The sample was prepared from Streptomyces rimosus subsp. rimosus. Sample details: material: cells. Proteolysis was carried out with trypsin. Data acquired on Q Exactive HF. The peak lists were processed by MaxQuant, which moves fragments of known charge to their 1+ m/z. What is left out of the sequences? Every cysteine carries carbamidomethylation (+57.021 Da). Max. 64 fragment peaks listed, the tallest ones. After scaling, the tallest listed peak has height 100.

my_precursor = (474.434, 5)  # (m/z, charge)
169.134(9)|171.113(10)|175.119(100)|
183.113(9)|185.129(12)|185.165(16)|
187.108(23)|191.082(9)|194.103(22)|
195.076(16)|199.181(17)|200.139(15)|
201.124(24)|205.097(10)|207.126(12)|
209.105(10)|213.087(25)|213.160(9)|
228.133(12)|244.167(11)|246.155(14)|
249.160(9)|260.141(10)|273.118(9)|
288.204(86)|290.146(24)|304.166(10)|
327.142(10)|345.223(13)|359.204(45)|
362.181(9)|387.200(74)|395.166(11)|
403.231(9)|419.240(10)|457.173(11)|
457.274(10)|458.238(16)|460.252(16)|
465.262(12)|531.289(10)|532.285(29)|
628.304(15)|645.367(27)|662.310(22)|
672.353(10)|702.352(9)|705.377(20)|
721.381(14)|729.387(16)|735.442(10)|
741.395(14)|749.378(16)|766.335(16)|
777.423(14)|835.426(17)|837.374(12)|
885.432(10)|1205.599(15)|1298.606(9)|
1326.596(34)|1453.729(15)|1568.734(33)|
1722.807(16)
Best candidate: ADAHPEFNHAVHIEATGLAPDR [high, 90%]
Elemental formula: C103H154N32O33 | Matched intensity: 31% | Bonds covered: 8 of 21 | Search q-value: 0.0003 | Protein's organism: Streptomyces rimosus | Residues whose order the peaks leave open: A1-H4, P5-H12, I13-E14, T16-L18
Ions assigned: 175.119 [y1] | 194.103 [y3^2+] | 273.118 [y2-NH3] | 290.146 [y2] | 387.200 [y3] | 395.166 [b4] | 458.238 [y4] | 729.387 [y7] | 1298.606 [a12] | 1326.596 [b12] | 1568.734 [b14] | 1722.807 [b16-H2O]